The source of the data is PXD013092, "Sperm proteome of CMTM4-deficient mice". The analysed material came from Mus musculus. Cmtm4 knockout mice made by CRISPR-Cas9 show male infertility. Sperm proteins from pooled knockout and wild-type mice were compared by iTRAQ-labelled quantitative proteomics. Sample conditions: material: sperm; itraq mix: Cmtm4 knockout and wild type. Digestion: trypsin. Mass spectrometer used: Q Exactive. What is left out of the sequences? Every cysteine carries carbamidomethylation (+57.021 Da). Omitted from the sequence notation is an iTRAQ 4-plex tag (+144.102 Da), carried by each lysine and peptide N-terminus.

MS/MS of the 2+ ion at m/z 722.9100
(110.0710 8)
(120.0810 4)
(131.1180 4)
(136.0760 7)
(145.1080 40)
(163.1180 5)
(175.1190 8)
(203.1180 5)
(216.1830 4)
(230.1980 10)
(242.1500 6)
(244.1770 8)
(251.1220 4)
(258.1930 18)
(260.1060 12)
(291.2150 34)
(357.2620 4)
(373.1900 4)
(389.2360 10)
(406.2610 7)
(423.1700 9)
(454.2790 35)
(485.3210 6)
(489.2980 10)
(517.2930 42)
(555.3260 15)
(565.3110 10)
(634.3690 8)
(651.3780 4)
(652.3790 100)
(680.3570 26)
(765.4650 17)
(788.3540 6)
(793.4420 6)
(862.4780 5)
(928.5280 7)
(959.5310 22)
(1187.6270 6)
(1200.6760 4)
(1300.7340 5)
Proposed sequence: IMQYLPTYK
How sure: almost certain
Calculated mass: 1443.8039 Da
Precursor error: +1.0 ppm
Intensity explained: 76%
Source protein: Stabilizer of axonemal microtubules 1 (Saxo1, B1AXP3)
Location: 134-142
Protein's organism: Mus musculus
Marked peaks: y1 291.2150; y2 454.2790; y3 555.3260; y4 652.3790; y5 765.4650; y6 928.5280; y8 1187.6270; b1 258.1930; b2 389.2360; b3 517.2930; b4 680.3570; b5 793.4420; y4-H2O 634.3690; a1 230.1980; a3 489.2980; int(MQ) 260.1060; int(MQY) 423.1700; immonium Y 136.0760; whole tag 145.1080